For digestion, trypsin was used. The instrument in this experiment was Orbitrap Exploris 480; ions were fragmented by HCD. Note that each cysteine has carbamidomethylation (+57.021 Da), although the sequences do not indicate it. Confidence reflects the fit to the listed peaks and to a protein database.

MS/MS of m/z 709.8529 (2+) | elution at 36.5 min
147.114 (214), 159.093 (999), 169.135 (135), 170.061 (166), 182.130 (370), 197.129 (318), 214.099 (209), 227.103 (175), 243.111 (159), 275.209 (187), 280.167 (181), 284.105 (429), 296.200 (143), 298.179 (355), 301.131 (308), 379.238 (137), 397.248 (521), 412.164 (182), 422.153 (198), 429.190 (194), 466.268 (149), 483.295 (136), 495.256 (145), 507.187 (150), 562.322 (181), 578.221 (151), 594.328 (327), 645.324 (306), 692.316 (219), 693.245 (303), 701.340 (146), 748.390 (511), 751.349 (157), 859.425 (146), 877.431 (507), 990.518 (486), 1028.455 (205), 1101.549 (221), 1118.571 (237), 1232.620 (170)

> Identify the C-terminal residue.
Lysine (K).

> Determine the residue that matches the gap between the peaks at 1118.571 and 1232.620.
The step is 114.049; asparagine (N) has residue mass 114.043 and matches it.

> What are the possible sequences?
#1 WNQLEGEGTEKK (99%)

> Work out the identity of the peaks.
{"y1 +K": 147.114, "y2 +K": 275.209, "y5 +GTE": 562.322, "y7 +GE": 748.390, "y8 +E": 877.431, "y9 +L": 990.518, "y10 +Q": 1118.571, "y11 +N": 1232.620, "b2 +WN": 301.131, "b3 +Q": 429.190, "y8-H2O": 859.425, "y10-NH3": 1101.549, "b2-NH3": 284.105, "b3-NH3": 412.164, "prec-NH3^2": 701.340, "internal-NQ": 243.111, "imm(W)": 159.093}

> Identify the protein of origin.
Protein SGT1 homolog (101742272, A0A8R2AQA2), residues 101 to 112.